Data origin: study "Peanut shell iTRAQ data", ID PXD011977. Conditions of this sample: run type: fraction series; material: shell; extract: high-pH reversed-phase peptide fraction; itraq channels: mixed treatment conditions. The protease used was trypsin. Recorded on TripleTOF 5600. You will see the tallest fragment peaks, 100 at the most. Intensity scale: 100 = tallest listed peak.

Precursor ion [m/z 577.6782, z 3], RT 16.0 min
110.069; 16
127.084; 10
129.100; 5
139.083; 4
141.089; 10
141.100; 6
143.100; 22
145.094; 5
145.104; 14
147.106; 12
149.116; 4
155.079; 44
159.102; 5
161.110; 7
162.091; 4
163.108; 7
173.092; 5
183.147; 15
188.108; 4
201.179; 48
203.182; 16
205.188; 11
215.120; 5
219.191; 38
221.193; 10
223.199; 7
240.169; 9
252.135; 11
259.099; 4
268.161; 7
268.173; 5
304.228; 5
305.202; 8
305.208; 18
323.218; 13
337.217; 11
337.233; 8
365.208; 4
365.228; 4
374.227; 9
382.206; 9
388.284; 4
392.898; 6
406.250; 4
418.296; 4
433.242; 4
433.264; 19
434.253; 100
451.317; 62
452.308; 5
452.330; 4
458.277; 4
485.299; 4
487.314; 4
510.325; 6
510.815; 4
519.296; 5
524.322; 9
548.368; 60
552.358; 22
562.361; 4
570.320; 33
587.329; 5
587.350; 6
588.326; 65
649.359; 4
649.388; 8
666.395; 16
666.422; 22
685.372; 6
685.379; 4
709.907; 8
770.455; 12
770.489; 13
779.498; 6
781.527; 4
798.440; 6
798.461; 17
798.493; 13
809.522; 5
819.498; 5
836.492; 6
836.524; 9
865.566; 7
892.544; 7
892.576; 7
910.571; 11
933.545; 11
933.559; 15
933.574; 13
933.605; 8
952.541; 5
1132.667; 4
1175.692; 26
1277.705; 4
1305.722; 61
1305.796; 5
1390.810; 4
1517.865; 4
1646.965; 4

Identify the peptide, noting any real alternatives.
(+304.21)-EPGPLPGINTK(+304.21) (99%)

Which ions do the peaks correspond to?
434.253 -> b1 | 588.326 -> b3 | 451.317 -> y1 | 570.320 -> b3-H2O | 666.422 -> y3 | 552.358 -> y2 | 433.264 -> y10 3+ | 798.461 -> b5 | 933.574 -> y6 | 252.135 -> internal PGP | 836.524 -> y5 | 382.206 -> internal PGIN | 649.388 -> y10 2+ | 779.498 -> y4 | 952.541 -> b7 | 268.173 -> y2-NH3 2+ | 819.498 -> y5-NH3 | 458.277 -> y6-H2O 2+ | 685.379 -> b4